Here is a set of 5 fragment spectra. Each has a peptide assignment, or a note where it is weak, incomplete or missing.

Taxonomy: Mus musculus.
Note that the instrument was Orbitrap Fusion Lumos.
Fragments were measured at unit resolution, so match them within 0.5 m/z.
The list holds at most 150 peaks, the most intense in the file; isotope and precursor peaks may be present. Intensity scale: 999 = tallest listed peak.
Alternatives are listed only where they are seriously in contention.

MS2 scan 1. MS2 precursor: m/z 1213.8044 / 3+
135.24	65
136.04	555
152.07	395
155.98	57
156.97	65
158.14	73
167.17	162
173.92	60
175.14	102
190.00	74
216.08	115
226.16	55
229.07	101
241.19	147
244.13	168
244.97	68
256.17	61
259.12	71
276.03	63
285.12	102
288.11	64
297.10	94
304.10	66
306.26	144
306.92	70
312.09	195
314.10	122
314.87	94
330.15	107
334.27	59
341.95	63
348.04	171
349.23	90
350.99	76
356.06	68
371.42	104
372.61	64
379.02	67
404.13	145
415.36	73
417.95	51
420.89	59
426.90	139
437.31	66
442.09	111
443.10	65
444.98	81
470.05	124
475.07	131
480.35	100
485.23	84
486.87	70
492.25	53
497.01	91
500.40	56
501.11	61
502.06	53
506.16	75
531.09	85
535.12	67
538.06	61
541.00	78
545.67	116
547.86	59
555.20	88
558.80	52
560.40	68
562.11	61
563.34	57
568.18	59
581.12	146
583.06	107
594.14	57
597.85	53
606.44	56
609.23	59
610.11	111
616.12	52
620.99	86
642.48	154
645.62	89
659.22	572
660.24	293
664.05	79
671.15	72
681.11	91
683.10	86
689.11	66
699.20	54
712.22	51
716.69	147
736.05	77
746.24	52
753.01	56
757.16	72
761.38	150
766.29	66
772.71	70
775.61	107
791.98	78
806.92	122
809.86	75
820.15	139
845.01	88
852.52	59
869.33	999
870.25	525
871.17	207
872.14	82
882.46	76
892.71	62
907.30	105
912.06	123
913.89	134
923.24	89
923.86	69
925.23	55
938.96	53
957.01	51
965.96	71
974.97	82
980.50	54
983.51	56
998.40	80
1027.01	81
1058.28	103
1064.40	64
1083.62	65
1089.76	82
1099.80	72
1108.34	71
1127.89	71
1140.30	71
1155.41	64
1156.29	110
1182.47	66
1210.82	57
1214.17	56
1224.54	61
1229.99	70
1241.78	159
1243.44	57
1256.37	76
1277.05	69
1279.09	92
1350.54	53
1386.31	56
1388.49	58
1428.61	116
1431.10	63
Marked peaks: nothing assigned
Likeliest peptide: no peptide assigned

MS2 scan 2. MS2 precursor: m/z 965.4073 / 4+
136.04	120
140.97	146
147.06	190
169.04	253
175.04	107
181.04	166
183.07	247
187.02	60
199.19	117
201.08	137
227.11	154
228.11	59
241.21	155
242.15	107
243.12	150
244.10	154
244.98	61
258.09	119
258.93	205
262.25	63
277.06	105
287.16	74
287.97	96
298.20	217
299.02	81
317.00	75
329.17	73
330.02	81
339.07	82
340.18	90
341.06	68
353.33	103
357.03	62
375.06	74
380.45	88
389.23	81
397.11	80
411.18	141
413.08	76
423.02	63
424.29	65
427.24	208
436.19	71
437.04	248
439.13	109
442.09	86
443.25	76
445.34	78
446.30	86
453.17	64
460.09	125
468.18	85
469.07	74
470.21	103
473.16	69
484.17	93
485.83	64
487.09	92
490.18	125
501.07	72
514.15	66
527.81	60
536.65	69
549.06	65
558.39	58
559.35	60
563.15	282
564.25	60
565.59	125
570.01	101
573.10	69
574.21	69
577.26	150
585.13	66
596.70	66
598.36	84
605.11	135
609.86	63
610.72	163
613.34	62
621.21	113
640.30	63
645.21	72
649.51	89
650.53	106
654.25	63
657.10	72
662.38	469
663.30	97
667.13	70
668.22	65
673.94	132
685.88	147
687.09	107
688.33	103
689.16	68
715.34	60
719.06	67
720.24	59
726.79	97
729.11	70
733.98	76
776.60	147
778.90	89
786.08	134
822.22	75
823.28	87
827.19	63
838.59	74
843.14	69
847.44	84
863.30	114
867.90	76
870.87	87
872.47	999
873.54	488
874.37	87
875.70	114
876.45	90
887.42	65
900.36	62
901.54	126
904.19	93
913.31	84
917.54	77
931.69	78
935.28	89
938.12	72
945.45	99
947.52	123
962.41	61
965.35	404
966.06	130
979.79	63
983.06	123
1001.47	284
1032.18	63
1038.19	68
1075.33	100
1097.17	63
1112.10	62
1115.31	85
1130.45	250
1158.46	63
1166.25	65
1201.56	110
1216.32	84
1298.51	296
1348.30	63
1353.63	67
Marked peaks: nothing assigned
Likeliest peptide: unidentified

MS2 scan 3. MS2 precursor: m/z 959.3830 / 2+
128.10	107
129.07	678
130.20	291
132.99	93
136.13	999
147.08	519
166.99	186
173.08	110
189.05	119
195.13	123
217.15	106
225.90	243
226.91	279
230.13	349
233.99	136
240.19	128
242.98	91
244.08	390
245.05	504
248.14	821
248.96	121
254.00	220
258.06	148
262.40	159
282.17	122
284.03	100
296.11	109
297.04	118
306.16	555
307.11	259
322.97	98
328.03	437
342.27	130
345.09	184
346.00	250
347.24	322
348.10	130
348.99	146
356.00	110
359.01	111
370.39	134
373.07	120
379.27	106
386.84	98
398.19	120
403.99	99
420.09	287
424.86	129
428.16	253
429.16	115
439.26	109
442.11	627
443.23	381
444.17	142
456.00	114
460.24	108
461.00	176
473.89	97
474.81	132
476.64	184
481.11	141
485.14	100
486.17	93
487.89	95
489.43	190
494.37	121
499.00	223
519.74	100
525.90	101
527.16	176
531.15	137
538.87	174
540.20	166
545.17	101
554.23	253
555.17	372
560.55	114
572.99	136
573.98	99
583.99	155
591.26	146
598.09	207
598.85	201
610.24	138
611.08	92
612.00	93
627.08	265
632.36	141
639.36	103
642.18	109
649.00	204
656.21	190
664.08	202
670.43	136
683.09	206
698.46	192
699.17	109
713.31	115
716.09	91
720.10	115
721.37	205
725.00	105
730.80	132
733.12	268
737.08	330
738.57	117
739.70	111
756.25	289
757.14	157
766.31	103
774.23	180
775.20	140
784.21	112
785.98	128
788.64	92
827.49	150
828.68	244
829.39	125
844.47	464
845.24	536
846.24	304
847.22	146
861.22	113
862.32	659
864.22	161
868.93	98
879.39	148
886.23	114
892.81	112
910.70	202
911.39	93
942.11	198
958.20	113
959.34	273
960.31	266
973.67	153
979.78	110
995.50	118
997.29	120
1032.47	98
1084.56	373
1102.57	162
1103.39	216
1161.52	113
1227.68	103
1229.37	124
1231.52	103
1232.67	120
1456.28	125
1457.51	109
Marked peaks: y_1 +K = 147.08; y_2 +T = 248.14; y_3 +V = 347.24; y_5 +ED = 591.26; b_2 +ED = 245.05; b_3 +T = 346.00; b_4 +D = 461.00; y_1-H2O = 129.07; y_8-H3PO4 = 845.24; y_10-H3PO4 = 1102.57; y_11-H3PO4 = 1231.52; b_3-H2O = 328.03; b_11-H3PO4 = 1229.37; a_2 = 217.15; y_8-H3PO4 isotope = 846.24
Likeliest peptide: EDTDQEEKAS[Phospho]NEDVTK - 99%
Share of listed intensity explained: 18%
Source protein: PC4 and SFRS1-interacting protein (Psip1, Q99JF8)

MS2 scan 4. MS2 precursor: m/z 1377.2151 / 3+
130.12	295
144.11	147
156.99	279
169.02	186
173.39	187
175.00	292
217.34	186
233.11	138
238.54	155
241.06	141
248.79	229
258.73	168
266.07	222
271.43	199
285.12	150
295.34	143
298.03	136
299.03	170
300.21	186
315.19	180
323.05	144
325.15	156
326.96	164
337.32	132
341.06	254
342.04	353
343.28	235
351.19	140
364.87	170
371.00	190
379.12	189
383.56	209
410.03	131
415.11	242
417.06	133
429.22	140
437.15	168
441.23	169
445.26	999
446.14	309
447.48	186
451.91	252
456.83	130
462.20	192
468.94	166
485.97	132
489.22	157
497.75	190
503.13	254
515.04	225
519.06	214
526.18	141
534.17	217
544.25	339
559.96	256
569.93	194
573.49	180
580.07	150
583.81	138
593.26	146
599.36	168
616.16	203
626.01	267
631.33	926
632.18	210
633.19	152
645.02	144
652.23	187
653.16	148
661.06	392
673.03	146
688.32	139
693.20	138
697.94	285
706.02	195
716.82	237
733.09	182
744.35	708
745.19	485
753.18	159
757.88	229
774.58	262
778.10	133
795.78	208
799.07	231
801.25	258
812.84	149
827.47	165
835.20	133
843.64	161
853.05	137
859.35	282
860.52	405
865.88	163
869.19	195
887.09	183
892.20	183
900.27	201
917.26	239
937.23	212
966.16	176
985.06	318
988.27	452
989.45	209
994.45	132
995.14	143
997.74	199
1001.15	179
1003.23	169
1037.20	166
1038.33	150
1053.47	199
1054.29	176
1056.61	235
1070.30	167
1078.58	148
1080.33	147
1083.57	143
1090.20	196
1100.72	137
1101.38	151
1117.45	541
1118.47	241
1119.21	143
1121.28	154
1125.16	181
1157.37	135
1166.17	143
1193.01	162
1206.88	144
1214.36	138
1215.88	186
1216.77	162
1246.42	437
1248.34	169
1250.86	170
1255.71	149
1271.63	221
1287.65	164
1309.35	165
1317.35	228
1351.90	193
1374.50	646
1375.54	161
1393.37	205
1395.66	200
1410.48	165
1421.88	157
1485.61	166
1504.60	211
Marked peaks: nothing assigned
Likeliest peptide: no reliable match

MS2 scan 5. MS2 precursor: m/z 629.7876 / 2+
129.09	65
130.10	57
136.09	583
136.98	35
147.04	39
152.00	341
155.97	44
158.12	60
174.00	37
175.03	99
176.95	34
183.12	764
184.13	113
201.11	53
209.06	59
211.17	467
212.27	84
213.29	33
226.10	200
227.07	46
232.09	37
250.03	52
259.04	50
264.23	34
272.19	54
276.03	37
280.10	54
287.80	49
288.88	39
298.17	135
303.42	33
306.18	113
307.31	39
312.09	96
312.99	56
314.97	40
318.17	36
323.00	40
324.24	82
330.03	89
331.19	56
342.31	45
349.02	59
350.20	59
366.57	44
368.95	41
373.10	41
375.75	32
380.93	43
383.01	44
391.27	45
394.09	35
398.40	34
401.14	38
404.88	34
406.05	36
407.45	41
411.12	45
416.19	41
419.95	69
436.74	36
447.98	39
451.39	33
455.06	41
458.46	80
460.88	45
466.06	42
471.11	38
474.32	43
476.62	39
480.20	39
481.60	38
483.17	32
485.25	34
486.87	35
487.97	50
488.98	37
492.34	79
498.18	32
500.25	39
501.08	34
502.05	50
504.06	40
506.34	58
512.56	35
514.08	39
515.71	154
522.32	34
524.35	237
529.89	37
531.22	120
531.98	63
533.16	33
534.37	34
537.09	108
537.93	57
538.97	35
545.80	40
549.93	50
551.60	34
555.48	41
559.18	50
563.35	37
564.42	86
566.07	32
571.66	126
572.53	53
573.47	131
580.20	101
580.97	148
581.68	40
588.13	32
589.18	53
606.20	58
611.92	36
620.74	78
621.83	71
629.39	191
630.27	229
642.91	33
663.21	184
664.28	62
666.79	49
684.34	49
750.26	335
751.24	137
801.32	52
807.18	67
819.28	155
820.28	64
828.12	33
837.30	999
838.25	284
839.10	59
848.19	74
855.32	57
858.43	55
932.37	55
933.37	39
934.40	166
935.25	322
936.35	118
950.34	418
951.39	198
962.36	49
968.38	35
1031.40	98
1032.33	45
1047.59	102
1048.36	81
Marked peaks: y_1 +R = 175.03; y_5 = 537.09; y_9 = 935.25; y_11++ +PI = 573.47; b_2 +LP = 211.17; b_3 +I = 324.24; y_6-H3PO4 = 606.20; y_7-H3PO4 = 663.21; y_8-H3PO4 = 750.26; y_9-H3PO4 = 837.30; y_10-H3PO4 = 950.34; y_10-NH3 = 1031.40; y_11-H3PO4 = 1047.59; y_11-H2O++ = 564.42; b_3-H2O = 306.18; a_2 = 183.12; precursor-H3PO4++ = 580.97; y_7-H3PO4 isotope = 664.28; y_8-H3PO4 isotope = 751.24; y_9-H3PO4 isotope = 838.25; y_9 isotope = 936.35; y_10-H3PO4 isotope = 951.39; y_10-NH3 isotope = 1032.33
Likeliest peptide: LPISSGS[Phospho]TSSSR - 35% / LPISSGSTSSS[Phospho]R - 25% / LPISSGSTS[Phospho]SSR - 20% / LPISSGSTSS[Phospho]SR - 10%
The doubt is over which residue is modified.
Source protein: Adhesion G-protein coupled receptor G1 (Adgrg1, Q8K209)